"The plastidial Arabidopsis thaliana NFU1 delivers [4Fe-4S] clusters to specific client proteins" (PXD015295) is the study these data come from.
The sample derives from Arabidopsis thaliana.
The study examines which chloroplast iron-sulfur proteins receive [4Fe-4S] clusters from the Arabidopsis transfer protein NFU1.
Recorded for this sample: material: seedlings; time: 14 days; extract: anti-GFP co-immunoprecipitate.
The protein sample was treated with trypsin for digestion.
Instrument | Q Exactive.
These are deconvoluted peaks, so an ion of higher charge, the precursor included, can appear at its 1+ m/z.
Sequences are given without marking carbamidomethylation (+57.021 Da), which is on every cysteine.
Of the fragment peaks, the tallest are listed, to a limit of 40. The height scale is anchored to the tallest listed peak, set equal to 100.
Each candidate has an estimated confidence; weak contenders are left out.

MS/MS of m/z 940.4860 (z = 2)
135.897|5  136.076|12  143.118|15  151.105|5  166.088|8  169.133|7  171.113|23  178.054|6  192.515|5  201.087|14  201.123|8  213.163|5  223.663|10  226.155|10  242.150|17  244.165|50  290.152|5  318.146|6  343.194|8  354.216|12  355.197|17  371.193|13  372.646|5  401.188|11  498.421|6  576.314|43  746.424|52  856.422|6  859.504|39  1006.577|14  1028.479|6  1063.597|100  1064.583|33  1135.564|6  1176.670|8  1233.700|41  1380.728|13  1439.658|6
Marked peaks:
y2: 244.165
y5: 576.314
y7: 746.424
y8: 859.504
y9: 1006.577
y10: 1063.597
y11: 1176.670
y12: 1233.700
y13: 1380.728
b2: 171.113
b3: 242.150
b4: 371.193
y2-18: 226.155
y3-18: 354.216
y3-17: 355.197
a2: 143.118
int. AE: 201.087
int. M(ox)GI: 318.146
Peptide candidates: {"AVAEEM(ox)GIGFLGIGFQPK": "near certain"}
Calculated mass: 1878.9550 Da | Share of listed intensity explained: 75% | Bonds covered: 12 of 17 | Precursor neutral mass: 1878.957 Da